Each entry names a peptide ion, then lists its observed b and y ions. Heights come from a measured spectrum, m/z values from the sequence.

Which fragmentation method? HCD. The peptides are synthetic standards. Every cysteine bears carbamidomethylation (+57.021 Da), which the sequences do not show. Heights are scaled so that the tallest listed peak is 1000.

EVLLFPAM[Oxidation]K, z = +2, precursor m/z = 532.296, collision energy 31
ion at 147.113, 130 y1
ion at 229.118, 450 b2
ion at 294.148, 90 y2
ion at 342.202, 200 b3
ion at 365.185, 60 y3
ion at 455.286, 50 b4
ion at 462.238, 1000 y4
ion at 609.307, 900 y5
ion at 722.391, 390 y6
ion at 835.475, 500 y7

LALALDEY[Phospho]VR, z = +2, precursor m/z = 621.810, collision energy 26
ion at 175.119, 30 y1
ion at 185.128, 600 b2
ion at 274.187, 30 y2
ion at 298.213, 510 b3
ion at 369.250, 450 b4
ion at 437.689, 120 y6 2+
ion at 473.208, 70 y7 2+
ion at 482.334, 90 b5
ion at 517.217, 100 y3
ion at 529.750, 410 y8 2+
ion at 565.268, 60 y9 2+
ion at 597.361, 30 b6
ion at 646.260, 210 y4
ion at 761.287, 930 y5
ion at 874.371, 1000 y6
ion at 945.408, 900 y7
ion at 1058.492, 300 y8
ion at 1129.529, 100 y9

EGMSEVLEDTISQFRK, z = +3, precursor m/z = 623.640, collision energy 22
ion at 187.071, 40 b2
ion at 318.112, 20 b3
ion at 440.256, 20 y7 2+
ion at 497.769, 40 y8 2+
ion at 562.291, 200 y9 2+
ion at 618.833, 750 y10 2+
ion at 665.373, 10 y5
ion at 668.367, 1000 y11 2+
ion at 732.888, 400 y12 2+
ion at 776.404, 550 y13 2+
ion at 841.925, 70 y14 2+
ion at 870.435, 50 y15 2+

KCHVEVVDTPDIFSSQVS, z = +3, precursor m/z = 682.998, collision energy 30
ion at 106.050, 120 y1
ion at 205.118, 230 y2
ion at 327.655, 70 b5 2+
ion at 377.189, 140 b6 2+
ion at 426.192, 30 b3
ion at 426.723, 120 b7 2+
ion at 484.237, 170 b8 2+
ion at 525.260, 80 b4
ion at 534.761, 230 b9 2+
ion at 583.287, 30 b10 2+
ion at 640.801, 880 b11 2+
ion at 654.303, 110 b5
ion at 697.343, 1000 b12 2+
ion at 753.371, 200 b6
ion at 770.877, 380 b13 2+
ion at 814.393, 150 b14 2+
ion at 852.440, 120 b7
ion at 921.938, 200 b16 2+
ion at 967.467, 90 b8
ion at 971.472, 30 b17 2+
ion at 1068.514, 150 b9
ion at 1280.594, 80 b11
ion at 1393.678, 20 b12

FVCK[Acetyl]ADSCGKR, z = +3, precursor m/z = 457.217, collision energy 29
ion at 175.119, 80 y1
ion at 247.144, 100 b2
ion at 260.637, 10 y4 2+
ion at 303.214, 10 y2
ion at 304.153, 110 y5 2+
ion at 360.235, 80 y3
ion at 361.666, 30 y6 2+
ion at 397.185, 100 y7 2+
ion at 407.175, 20 b3
ion at 482.237, 230 y8 2+
ion at 520.266, 60 y4
ion at 562.253, 1000 y9 2+
ion at 577.280, 10 b4
ion at 607.298, 190 y5
ion at 611.787, 200 y10 2+
ion at 722.325, 200 y6
ion at 793.362, 390 y7
ion at 963.468, 70 y8

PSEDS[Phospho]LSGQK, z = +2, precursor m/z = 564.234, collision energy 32
ion at 147.113, 1000 y1
ion at 185.092, 990 b2
ion at 275.171, 180 y2
ion at 314.135, 200 b3
ion at 332.193, 440 y3
ion at 419.225, 590 y4
ion at 429.162, 450 b4
ion at 532.309, 210 y5
ion at 699.307, 290 y6
ion at 814.334, 160 y7
ion at 1030.409, 1000 y9

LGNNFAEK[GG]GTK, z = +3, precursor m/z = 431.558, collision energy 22
ion at 147.113, 60 y1
ion at 171.113, 90 b2
ion at 248.160, 60 y2
ion at 274.164, 40 y4 2+
ion at 285.156, 30 b3
ion at 305.182, 220 y3
ion at 338.685, 50 y5 2+
ion at 374.203, 90 y6 2+
ion at 399.199, 300 b4
ion at 447.738, 60 y7 2+
ion at 494.746, 20 b8 2+
ion at 504.759, 90 y8 2+
ion at 546.267, 260 b5
ion at 547.320, 240 y4
ion at 561.781, 270 y9 2+
ion at 573.781, 30 b10 2+
ion at 590.291, 1000 y10 2+
ion at 617.304, 50 b6
ion at 676.362, 540 y5
ion at 746.347, 20 b7
ion at 747.400, 370 y6
ion at 894.468, 70 y7
ion at 1008.511, 20 y8

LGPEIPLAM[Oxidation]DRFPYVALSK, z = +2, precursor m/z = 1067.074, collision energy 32
ion at 147.113, 100 y1
ion at 171.113, 20 b2
ion at 234.145, 410 y2
ion at 268.166, 90 b3
ion at 347.229, 230 y3
ion at 397.208, 1000 b4
ion at 418.266, 350 y4
ion at 510.292, 350 b5
ion at 517.334, 90 y5
ion at 607.345, 60 b6
ion at 680.398, 10 y6
ion at 707.363, 20 y12 2+
ion at 720.429, 30 b7
ion at 777.451, 120 y7
ion at 791.466, 30 b8
ion at 808.911, 50 b14 2+
ion at 812.432, 280 y14 2+
ion at 858.445, 40 b15 2+
ion at 868.974, 80 y15 2+
ion at 893.963, 70 b16 2+
ion at 924.519, 20 y8
ion at 950.505, 150 b17 2+
ion at 982.021, 120 y17 2+
ion at 994.021, 10 b18 2+
ion at 1010.532, 60 y18 2+
ion at 1080.620, 150 y9
ion at 1195.647, 70 y10
ion at 1342.682, 50 y11
ion at 1356.698, 30 b12
ion at 1413.719, 90 y12
ion at 1526.804, 40 y13
ion at 1623.856, 610 y14
ion at 1715.883, 20 b15
ion at 1736.940, 30 y15
ion at 1786.920, 30 b16